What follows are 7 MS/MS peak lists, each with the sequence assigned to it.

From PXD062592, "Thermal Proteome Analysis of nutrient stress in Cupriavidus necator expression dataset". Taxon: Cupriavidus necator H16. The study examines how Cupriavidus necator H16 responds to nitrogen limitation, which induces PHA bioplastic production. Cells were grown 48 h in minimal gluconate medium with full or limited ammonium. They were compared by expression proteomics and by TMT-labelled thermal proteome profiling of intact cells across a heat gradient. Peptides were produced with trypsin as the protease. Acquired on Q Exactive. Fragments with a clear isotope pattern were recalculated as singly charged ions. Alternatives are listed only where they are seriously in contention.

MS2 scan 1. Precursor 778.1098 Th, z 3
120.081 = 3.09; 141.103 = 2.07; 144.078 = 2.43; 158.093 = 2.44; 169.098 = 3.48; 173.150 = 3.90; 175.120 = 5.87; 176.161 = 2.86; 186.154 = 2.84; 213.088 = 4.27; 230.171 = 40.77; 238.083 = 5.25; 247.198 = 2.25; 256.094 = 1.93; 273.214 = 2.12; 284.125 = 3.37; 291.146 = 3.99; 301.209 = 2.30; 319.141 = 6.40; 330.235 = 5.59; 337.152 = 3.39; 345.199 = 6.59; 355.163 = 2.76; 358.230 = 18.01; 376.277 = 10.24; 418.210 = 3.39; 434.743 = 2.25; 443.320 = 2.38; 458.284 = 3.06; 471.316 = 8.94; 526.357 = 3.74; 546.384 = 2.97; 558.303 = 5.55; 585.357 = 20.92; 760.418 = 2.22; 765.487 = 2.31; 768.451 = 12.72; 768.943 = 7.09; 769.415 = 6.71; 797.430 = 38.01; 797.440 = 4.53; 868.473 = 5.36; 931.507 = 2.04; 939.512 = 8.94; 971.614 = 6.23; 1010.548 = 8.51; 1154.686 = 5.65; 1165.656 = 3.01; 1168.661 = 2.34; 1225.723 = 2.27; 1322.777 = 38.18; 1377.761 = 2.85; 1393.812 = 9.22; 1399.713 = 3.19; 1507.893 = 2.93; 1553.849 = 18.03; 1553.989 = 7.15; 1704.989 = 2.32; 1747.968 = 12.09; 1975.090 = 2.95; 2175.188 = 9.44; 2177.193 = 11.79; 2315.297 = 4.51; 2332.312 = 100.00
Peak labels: 175.120 y1, 558.303 y6, 797.430 y9, 1154.686 y10, 1225.723 y11, 1322.777 y12, 1393.812 y13, 1747.968 y17, 931.507 y18^2+, 1975.090 y19, 358.230 b1, 471.316 b2, 585.357 b3, 797.440 b5, 868.473 b6, 939.512 b7, 1010.548 b8, 768.451 b11^2+, 158.093 y1-17, 330.235 a1, 443.320 a2, 2332.312 precursor, 141.103 internal-AP-28, 169.098 internal-AP, 213.088 internal-PD, 284.125 internal-PDA, 355.163 internal-PDAA, 526.357 internal-PAK(tmt), 765.487 internal-PAK(tmt)PAA, 230.171 whole tag
ID: (tmt)-QLNPDAAAPAK(tmt)PAAPAGTGR
Confidence in the match: 0.99
Other contenders: none
Precursor error: +0.5 ppm

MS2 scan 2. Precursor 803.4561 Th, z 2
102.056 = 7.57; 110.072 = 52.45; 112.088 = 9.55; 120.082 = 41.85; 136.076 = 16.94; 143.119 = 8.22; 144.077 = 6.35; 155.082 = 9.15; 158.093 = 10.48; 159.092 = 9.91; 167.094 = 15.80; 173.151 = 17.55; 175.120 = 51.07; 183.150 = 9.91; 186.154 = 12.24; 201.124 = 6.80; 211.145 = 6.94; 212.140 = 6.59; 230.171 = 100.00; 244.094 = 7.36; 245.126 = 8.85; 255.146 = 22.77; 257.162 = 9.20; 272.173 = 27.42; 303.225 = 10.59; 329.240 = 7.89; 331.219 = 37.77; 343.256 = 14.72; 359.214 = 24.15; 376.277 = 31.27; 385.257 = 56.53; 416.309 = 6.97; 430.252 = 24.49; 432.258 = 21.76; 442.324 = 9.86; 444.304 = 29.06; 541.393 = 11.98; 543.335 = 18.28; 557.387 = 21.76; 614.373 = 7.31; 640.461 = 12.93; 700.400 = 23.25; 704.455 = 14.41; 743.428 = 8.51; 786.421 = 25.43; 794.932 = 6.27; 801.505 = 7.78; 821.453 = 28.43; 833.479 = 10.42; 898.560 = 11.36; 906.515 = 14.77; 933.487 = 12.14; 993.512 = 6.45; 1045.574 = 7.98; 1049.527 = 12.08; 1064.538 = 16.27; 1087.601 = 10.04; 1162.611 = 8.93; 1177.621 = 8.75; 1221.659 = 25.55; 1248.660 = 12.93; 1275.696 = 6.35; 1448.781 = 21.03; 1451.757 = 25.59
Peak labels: 175.120 y1, 272.173 y2, 385.257 y3, 700.400 y6, 1049.527 y9, 1162.611 y10, 1275.696 y11, 331.219 b1, 444.304 b2, 557.387 b3, 704.455 b4, 906.515 b6, 1221.659 b9, 158.093 y1-17, 255.146 y2-17, 303.225 a1, 416.309 a2, 112.088 imm(R-17), 120.082 imm(F), 230.171 whole tag
ID: (tmt)-TLIFSDSLDIPR
Confidence in the match: 0.99
Other contenders: none
Precursor error: -0.0 ppm

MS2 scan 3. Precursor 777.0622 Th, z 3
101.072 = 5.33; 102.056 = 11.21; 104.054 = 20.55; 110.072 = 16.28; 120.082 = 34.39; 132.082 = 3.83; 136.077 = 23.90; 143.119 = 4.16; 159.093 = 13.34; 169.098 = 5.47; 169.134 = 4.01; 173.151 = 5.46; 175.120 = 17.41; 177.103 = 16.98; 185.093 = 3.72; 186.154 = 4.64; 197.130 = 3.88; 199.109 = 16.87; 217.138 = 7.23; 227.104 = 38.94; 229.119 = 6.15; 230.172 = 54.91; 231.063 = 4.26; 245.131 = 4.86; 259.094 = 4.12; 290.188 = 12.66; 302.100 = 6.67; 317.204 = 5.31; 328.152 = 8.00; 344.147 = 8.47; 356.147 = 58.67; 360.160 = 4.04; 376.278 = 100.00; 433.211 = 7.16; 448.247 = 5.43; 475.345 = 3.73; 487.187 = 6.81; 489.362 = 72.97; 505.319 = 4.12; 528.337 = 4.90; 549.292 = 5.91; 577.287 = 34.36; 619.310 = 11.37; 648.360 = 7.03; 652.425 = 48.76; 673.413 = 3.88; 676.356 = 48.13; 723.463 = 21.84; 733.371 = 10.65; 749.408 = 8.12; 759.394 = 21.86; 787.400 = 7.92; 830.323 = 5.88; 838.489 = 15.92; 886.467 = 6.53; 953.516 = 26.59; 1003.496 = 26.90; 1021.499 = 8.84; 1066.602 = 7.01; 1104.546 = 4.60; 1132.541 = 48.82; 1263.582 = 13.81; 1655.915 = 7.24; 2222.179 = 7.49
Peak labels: 376.278 y1, 489.362 y2, 652.425 y3, 723.463 y4, 838.489 y5, 953.516 y6, 1066.602 y7, 317.204 b1, 448.247 b2, 577.287 b3, 676.356 b4, 1003.496 b7, 1132.541 b8, 1263.582 b9, 759.394 b5-18, 549.292 a3, 648.360 a4, 1104.546 a8, 199.109 internal-TP, 217.138 internal-ML-28, 227.104 internal-PE, 229.119 internal-EV, 231.063 internal-DD, 245.131 internal-ML, 259.094 internal-EE, 302.100 internal-DDA, 328.152 internal-TPE, 344.147 internal-LDD, 356.147 internal-PEE, 360.160 internal-MEV, 487.187 internal-PEEM, 102.056 imm(E), 104.054 imm(M), 136.077 imm(Y), 230.172 whole tag
ID: (tmt)-SMEVTPEEMLDDAYLK(tmt)
Confidence in the match: 0.99
Other contenders: none
Precursor error: +0.6 ppm

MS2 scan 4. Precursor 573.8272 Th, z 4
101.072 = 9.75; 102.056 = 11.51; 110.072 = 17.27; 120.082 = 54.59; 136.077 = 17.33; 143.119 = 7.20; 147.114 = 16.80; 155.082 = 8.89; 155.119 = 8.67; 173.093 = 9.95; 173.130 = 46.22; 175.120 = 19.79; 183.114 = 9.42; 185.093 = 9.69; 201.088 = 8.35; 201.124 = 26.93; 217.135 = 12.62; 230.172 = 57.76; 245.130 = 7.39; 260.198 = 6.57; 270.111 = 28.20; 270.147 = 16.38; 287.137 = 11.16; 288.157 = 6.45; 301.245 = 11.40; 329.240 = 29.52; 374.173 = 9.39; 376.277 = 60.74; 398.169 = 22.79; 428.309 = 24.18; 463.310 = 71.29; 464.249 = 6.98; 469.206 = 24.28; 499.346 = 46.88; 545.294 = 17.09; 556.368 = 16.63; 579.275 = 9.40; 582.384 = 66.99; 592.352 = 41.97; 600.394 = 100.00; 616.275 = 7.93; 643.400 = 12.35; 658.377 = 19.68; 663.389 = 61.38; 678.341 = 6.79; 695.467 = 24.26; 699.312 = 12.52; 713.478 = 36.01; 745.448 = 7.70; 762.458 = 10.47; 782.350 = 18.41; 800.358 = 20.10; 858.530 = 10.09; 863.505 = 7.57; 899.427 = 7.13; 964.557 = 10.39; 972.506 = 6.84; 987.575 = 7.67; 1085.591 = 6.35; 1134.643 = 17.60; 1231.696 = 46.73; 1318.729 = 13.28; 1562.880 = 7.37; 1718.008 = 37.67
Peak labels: 376.277 y1, 463.310 y2, 592.352 y3, 663.389 y4, 762.458 y5, 863.505 y6, 964.557 y7, 329.240 b1, 428.309 b2, 499.346 b3, 600.394 b4, 713.478 b5, 582.384 b4-18, 695.467 b5-18, 301.245 a1, 155.082 internal-PG, 173.093 internal-AT, 173.130 internal-TV-28, 183.114 internal-TV-18, 201.088 internal-AE, 201.124 internal-TV, 270.111 internal-PGD, 398.169 internal-PGDQ, 469.206 internal-PGDQA, 616.275 internal-PGDQAF, 101.072 imm(Q), 102.056 imm(E), 120.082 imm(F), 230.172 whole tag
ID: (tmt)-VVATIPGDQAFTTVAESK(tmt)
Confidence in the match: 0.99
Other contenders: none
Precursor error: +0.8 ppm

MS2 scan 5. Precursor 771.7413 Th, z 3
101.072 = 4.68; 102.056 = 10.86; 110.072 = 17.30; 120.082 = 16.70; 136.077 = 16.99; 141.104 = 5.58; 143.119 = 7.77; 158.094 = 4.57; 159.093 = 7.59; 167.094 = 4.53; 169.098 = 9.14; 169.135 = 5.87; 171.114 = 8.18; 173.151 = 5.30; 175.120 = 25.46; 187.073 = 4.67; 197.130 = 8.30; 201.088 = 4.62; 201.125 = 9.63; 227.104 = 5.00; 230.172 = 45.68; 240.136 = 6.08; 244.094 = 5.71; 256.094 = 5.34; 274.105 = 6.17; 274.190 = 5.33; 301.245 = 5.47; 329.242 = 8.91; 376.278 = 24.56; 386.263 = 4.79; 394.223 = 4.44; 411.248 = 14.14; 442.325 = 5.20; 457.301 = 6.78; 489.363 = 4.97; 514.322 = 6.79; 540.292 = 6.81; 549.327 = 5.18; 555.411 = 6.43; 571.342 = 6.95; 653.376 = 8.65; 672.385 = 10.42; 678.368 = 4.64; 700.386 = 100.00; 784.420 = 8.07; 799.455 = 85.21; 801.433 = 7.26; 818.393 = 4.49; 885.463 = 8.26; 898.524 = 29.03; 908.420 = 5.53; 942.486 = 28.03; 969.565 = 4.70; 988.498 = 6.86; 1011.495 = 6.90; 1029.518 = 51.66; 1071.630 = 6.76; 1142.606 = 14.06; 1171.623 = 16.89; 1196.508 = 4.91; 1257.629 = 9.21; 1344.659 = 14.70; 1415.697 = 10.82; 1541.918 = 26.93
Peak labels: 175.120 y1, 274.190 y2, 411.248 y3, 540.292 y4, 653.376 y5, 784.420 y6, 885.463 y7, 942.486 y8, 1029.518 y9, 1142.606 y10, 1257.629 y11, 1344.659 y12, 1415.697 y13, 329.242 b1, 386.263 b2, 457.301 b3, 514.322 b4, 571.342 b5, 700.386 b6, 799.455 b7, 898.524 b8, 969.565 b9, 1171.623 b11, 158.094 y1-17, 394.223 y3-17, 1011.495 y9-18, 301.245 a1, 143.119 internal-VA-28, 171.114 internal-VA, 187.073 internal-GE, 201.125 internal-IS, 244.094 internal-GGE, 256.094 internal-ASD-18, 274.105 internal-ASD, 102.056 imm(E), 110.072 imm(H), 230.172 whole tag
ID: (tmt)-VGAGGEVVASDISGTMLEHVR
Confidence in the match: 0.99
Other contenders: none
Precursor error: +1.0 ppm

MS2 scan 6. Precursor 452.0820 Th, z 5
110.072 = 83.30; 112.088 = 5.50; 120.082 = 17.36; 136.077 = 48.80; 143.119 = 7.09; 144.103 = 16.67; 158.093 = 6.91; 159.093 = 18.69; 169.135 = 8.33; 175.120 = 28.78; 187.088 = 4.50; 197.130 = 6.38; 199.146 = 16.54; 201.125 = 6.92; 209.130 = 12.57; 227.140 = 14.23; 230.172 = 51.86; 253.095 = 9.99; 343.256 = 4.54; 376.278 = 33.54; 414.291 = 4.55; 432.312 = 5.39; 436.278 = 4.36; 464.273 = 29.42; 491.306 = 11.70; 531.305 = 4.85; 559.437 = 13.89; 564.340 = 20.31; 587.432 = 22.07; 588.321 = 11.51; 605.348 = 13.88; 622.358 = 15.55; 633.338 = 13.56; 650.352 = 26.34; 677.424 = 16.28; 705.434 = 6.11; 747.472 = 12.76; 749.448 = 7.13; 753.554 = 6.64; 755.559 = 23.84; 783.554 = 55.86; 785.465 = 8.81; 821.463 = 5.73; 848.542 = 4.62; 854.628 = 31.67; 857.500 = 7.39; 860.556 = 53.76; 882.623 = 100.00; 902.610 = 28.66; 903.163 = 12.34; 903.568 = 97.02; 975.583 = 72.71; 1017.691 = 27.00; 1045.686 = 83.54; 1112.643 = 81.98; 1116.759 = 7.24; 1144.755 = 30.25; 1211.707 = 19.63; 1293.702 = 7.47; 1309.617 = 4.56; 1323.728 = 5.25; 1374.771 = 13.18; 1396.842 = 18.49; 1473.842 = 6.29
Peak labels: 175.120 y1, 747.472 y5, 860.556 y6, 975.583 y7, 1112.643 y8, 1211.707 y9, 1374.771 y10, 1473.842 y11, 587.432 b1, 783.554 b3, 882.623 b4, 1045.686 b5, 1144.755 b6, 1396.842 b8, 158.093 y1-17, 559.437 a1, 755.559 a3, 854.628 a4, 1017.691 a5, 1116.759 a6, 169.135 internal-PV-28, 197.130 internal-PV, 199.146 internal-VV, 253.095 internal-HD, 110.072 imm(H), 112.088 imm(R-17), 136.077 imm(Y), 230.172 whole tag
ID: (tmt)-K(tmt)PVVYVHDLASGK(tmt)R
Confidence in the match: 0.99
Other contenders: none
Precursor error: +0.6 ppm

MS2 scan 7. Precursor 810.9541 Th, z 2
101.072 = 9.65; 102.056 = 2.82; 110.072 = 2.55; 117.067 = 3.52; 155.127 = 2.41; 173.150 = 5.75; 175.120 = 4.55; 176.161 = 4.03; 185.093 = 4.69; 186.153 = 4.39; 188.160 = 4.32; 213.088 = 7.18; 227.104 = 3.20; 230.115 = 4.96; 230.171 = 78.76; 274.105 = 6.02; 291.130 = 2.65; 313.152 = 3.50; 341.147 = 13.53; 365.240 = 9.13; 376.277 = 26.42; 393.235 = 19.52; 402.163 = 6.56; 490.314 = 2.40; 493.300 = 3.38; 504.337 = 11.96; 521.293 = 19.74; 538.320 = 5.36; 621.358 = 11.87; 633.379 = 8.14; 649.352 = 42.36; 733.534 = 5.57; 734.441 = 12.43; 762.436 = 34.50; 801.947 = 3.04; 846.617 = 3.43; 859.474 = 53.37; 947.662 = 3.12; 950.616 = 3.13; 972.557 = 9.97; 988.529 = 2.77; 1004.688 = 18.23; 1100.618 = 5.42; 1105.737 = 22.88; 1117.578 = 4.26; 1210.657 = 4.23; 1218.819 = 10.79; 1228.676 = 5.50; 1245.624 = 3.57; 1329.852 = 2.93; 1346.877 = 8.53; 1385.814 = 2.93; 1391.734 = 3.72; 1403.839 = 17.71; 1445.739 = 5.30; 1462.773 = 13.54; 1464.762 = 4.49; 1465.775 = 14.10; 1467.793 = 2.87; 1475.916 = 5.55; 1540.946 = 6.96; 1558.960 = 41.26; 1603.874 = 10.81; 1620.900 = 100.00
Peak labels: 376.277 y1, 504.337 y2, 633.379 y3, 972.557 y6, 1100.618 y7, 1228.676 y8, 393.235 b1, 521.293 b2, 649.352 b3, 762.436 b4, 988.529 b6, 1117.578 b7, 1245.624 b8, 1210.657 y8-18, 365.240 a1, 493.300 a2, 621.358 a3, 734.441 a4, 801.947 precursor-18^2+, 1620.900 precursor, 101.072 imm(Q), 102.056 imm(E), 230.171 whole tag
ID: (tmt)-YQQLPEEQK(tmt)
Confidence in the match: 0.99
Other contenders: none
Precursor error: +0.7 ppm